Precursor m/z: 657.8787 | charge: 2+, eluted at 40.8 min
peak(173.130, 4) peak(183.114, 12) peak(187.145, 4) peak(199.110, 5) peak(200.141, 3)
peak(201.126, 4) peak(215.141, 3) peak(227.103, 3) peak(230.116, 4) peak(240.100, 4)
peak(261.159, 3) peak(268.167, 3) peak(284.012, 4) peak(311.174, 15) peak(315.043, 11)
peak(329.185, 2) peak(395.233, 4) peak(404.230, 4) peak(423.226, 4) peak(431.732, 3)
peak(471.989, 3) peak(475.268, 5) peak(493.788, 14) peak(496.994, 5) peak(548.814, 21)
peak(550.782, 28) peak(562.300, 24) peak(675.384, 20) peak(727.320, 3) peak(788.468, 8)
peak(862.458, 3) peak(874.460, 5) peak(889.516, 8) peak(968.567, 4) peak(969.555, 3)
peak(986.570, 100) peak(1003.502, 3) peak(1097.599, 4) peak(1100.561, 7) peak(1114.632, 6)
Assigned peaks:
ion	m/z
y4	404.230
y5 +A	475.268
y6 +S	562.300
y7 +L	675.384
y8 +L	788.468
y9 +T	889.516
y10 +P	986.570
y10²⁺	493.788
y11 +Q	1114.632
b2 +VT	201.126
b3 +Q	329.185
y10-H2O	968.567
y11-NH3	1097.599
y11-H2O²⁺	548.814
b2-H2O	183.114
b3-H2O	311.174
a2	173.130
int(TL-CO)	187.145
int(PT)	199.110
int(TL)	215.141
int(TQ)	230.116
Matches:
1. VTQPTLLSATAGR, probability 99%
Modifications: none
Elemental formula: C56H99N17O19
Precursor error: +9.5 ppm
Backbone bonds with an ion: 8 of 12
From protein: AT-rich interactive domain-containing protein 3B (ARID3B, Q8IVW6)
Location: 47-59
Protein's organism: Homo sapiens
Measured neutral mass: 1313.743 Da
Residues the ladder does not order: V1-T2, T10-R13

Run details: The sample material stems from Homo sapiens. The fragments were produced by HCD.